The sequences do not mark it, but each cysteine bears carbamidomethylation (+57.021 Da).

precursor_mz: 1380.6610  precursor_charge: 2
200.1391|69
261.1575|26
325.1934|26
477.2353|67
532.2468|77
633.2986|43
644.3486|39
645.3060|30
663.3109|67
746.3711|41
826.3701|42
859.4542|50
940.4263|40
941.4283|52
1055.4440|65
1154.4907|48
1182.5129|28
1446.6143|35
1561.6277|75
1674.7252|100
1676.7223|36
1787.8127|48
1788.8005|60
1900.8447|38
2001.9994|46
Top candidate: NLPTFADTLIIDEYVDNYWSENK
Posterior probability: 99%
Close rivals: none
Calculated mass: 2759.2966 Da
Precursor mass error: +3.9 ppm
Share of listed intensity explained: 62%
Bond coverage: 13 of 22
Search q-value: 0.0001
Order not shown by the fragments: N1-P3, T4-A6, D7-L9, E13-Y14, S20-E21, N22-K23
Fragment assignments: 261.1575: y2; 477.2353: y4; 663.3109: y5; 826.3701: y6; 940.4263: y7; 1055.4440: y8; 1154.4907: y9; 1446.6143: y11; 1561.6277: y12; 1674.7252: y13; 1787.8127: y14; 325.1934: b3; 644.3486: b6; 645.3060: y5-18; 200.1391: a2

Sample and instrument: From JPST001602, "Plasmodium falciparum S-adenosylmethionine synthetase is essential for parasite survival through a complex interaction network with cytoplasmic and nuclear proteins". Sample details: organism: Plasmodium falciparum; strain: NF54; extract: streptavidin pull-down of biotinylated proteins; method: nanoLC-MS/MS Orbitrap Exploris 480 DDA positive mode. The sample was digested using trypsin. Fragmented using HCD.